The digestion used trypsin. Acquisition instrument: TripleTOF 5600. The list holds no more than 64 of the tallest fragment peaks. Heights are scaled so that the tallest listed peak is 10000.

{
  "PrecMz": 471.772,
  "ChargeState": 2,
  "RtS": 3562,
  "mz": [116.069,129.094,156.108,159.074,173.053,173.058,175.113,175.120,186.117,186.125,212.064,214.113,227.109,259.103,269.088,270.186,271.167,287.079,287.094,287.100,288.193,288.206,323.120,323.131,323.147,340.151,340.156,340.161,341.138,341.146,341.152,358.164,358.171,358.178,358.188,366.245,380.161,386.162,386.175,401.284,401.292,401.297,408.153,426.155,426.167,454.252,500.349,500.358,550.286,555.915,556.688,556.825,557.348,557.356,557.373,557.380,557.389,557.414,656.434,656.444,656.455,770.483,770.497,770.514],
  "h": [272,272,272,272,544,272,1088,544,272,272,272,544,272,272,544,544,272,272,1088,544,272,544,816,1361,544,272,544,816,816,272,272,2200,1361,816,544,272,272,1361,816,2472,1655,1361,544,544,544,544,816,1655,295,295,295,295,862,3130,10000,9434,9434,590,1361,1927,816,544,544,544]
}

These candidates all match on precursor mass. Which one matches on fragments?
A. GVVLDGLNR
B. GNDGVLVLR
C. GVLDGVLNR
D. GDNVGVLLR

Answer: D
The number of matched b and y ions is 1 for A, 5 for B, 2 for C and 10 for D.

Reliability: 99%
Ion assignments:
- y1, 175.120
- y2, 288.206
- y3, 401.284
- y4, 500.358
- y5, 557.380
- y6, 656.444
- y7, 770.483
- b2, 173.058
- b3, 287.100
- b4, 386.162
- b3-H2O, 269.088
- b5-NH3, 426.167
- a3, 259.103
- a4, 358.171